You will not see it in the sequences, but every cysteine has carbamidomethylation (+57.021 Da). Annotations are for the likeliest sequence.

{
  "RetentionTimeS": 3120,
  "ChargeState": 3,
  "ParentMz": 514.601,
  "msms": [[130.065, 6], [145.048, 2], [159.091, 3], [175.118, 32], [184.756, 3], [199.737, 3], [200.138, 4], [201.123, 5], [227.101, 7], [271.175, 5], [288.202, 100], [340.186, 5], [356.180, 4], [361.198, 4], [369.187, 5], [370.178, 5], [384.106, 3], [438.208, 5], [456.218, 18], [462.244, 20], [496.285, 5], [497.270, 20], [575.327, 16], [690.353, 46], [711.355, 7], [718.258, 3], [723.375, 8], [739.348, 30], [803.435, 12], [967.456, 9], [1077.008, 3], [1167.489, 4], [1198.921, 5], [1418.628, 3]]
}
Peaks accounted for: 175.118 y1 +R, 361.198 y2 +W, 462.244 y3 +T, 575.327 y4 +I, 690.353 y5 +D, 803.435 y6 +L, 369.187 b3 +RPD, 456.218 b4 +S, 739.348 b6 +PW, 370.178 b6++, 967.456 b8 +LD, 438.208 b4-H2O, 711.355 a6, 159.091 W immonium
Sequence: RPDSPWLDITWR
Reliability: secure, 99%
Competing matches: none found
Bond coverage: 8 of 11 | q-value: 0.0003 | Species: Mycolicibacterium smegmatis | Neutral mass: 1540.781 Da

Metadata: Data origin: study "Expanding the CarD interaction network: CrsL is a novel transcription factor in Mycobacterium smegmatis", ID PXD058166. In terms of species, the sample is from Mycolicibacterium smegmatis. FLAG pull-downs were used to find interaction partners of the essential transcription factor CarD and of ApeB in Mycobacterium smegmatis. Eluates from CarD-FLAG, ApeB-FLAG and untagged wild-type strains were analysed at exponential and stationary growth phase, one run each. Experimental condition: material: cells; genotype: ApeB-FLAG; treatment: anhydrotetracycline induction; dose: 10 ng/mL anhydrotetracycline; time: exponential phase (6 h); medium: Middlebrook 7H9 with 0.2% glycerol and 0.05% Tween 80; extract: anti-FLAG immunoprecipitation eluate. The enzyme used for digestion was trypsin. Instrument = Orbitrap Fusion Lumos; fragmentation = HCD.